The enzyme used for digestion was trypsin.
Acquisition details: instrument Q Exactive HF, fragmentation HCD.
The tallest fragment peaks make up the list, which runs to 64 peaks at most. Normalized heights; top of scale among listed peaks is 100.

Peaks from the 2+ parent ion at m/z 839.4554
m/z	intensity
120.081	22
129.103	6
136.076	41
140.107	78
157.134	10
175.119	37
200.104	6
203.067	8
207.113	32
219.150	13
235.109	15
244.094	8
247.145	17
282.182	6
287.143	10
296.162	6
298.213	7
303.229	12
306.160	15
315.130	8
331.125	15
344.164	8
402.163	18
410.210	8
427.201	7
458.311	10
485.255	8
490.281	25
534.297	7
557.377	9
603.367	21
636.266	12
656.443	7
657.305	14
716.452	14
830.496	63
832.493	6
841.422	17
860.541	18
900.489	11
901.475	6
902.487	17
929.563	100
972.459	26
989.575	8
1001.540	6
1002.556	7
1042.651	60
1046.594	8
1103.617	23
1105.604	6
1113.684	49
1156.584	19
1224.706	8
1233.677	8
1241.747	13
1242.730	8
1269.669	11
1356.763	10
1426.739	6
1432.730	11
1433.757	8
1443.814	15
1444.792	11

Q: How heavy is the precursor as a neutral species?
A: 1676.896 Da. Working: subtract the proton mass 1.00728 from the m/z, then multiply by 2.

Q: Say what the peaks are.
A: 175.119 is y1 +R, 306.160 is y2 +M, 490.281 is y3 +K(prop), 603.367 is y4 +L, 716.452 is y5 +L, 830.496 is y6 +N, 929.563 is y7 +V, 1042.651 is y8 +I, 1113.684 is y9 +A, 1241.747 is y10 +Q, 1356.763 is y11 +D, 1443.814 is y12 +S, 235.109 is b2 +AY, 636.266 is b6, 1224.706 is y10-NH3, 207.113 is a2, 200.104 is int. QA, 203.067 is int. SD, 244.094 is int. DQ, 298.213 is int. LK(prop), 315.130 is int. DQA, 331.125 is int. SDQ, 402.163 is int. SDQA, 136.076 is Imm-Y

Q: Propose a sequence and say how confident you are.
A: AYSDQAIVNLLK(prop)MR (confidence 90%)

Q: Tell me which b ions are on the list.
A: b2 and b6.